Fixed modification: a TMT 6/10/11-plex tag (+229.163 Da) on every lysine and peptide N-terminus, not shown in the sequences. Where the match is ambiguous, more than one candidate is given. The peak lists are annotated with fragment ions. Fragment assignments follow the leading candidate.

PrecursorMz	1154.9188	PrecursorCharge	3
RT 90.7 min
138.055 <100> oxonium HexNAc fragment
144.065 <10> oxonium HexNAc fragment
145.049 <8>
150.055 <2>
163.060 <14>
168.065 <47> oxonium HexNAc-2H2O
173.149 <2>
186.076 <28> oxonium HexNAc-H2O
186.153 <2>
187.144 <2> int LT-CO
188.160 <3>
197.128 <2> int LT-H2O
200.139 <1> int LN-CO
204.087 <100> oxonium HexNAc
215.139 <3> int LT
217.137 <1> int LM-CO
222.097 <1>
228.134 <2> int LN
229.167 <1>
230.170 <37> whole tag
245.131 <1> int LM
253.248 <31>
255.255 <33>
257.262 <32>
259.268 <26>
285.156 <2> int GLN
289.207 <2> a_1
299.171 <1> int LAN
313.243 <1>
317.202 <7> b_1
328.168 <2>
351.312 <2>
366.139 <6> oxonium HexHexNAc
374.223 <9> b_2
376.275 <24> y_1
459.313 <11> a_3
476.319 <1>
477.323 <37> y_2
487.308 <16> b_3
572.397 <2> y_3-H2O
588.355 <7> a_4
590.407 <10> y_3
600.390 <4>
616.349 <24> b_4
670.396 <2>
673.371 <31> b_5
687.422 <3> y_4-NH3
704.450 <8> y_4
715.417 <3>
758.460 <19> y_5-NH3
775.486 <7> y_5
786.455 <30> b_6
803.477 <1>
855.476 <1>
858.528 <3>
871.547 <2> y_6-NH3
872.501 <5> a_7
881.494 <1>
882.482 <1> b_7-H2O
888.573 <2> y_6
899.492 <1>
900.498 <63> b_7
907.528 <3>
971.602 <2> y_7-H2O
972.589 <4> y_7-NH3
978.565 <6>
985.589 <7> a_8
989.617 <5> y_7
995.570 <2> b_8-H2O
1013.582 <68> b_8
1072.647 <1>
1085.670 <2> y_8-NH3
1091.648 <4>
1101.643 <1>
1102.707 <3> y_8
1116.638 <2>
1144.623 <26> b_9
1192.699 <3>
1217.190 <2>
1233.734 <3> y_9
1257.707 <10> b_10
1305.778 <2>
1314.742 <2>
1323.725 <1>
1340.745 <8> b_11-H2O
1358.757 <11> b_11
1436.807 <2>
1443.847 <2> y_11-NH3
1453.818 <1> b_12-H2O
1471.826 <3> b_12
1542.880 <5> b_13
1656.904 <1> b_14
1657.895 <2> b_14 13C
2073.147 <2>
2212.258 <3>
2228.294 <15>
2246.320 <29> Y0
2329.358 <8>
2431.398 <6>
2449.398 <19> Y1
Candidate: SGLEGLNLMLTLAN(HexNAc2Hex5)ITK (probable, 90%)
Precursor error: -0.1 ppm
Source protein: p54 protein (p54, O49927)
Order not shown by the fragments: none

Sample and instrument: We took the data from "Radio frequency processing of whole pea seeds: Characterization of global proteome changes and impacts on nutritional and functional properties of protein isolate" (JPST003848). Sampled organism(s): Lathyrus oleraceus subsp. oleraceus. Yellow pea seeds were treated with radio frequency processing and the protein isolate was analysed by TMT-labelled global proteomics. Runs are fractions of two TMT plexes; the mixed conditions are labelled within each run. Recorded for this sample: material: seed protein isolate. Digest: trypsin. The mass spectrometer used for acquisition was Q Exactive.